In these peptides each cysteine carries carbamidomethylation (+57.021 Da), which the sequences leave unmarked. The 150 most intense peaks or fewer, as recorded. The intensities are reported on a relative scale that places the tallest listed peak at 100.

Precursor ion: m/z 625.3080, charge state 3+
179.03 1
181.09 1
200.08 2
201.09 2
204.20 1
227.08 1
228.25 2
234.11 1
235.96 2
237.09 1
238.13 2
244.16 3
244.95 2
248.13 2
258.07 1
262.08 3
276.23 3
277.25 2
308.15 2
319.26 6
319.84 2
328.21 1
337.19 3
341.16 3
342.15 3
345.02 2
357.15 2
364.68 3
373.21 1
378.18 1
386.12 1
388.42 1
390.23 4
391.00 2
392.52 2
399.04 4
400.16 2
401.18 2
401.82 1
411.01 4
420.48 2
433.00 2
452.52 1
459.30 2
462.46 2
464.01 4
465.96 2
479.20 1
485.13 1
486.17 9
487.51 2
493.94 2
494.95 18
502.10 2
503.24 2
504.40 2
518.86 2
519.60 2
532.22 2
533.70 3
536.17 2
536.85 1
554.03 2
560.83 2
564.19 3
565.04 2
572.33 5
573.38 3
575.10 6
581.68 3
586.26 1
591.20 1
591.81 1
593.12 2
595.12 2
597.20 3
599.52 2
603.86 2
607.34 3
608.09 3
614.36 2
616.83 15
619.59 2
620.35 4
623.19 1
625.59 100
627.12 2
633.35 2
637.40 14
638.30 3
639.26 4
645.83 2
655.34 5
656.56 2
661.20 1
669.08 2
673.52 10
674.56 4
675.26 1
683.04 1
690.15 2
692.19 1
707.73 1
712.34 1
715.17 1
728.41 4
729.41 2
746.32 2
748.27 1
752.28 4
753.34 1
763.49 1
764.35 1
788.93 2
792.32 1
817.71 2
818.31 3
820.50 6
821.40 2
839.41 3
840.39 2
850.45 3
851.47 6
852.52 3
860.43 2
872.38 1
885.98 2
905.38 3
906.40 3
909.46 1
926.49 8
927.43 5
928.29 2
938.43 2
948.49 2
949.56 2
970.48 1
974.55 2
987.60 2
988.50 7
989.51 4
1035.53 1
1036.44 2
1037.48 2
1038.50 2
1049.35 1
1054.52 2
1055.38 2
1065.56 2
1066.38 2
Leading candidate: RQSSLTFQSSDPEHVR
Estimated confidence: near certain
Modified residues: none; Formula: C78H124N26O28; Calculated monoisotopic mass: 1872.9078 Da; Precursor mass error: -3.0 ppm; Share of listed intensity explained: 17%; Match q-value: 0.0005; Protein match: Cordon-bleu protein-like 1 (Cobll1, Q3UMF0); Neutral mass: 1872.902 Da
Matched peaks: 319.26 (y5++) | 459.30 (b4) | 464.01 (y8++) | 572.33 (b5) | 620.35 (y5-NH3) | 637.40 (y5) | 638.30 (y5 M+1) | 673.52 (b6) | 674.56 (b6 M+1) | 820.50 (b7) | 839.41 (y7) | 840.39 (y7 M+1) | 909.46 (y8-NH3) | 926.49 (y8) | 927.43 (y8 M+1) | 948.49 (b8) | 1035.53 (b9) | 1054.52 (y9)

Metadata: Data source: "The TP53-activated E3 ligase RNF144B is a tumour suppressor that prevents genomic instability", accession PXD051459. The sample under study is from Mus musculus. Sample details: material: oncogene-expressing (E1A, HRas G12V) mouse embryonic fibroblasts; genotype: control shRNA (Renilla); medium: DMEM with 10% FBS. Enzyme: trypsin. Acquired on Orbitrap Eclipse with HCD. MS2 resolution: low (0.5 m/z tolerance).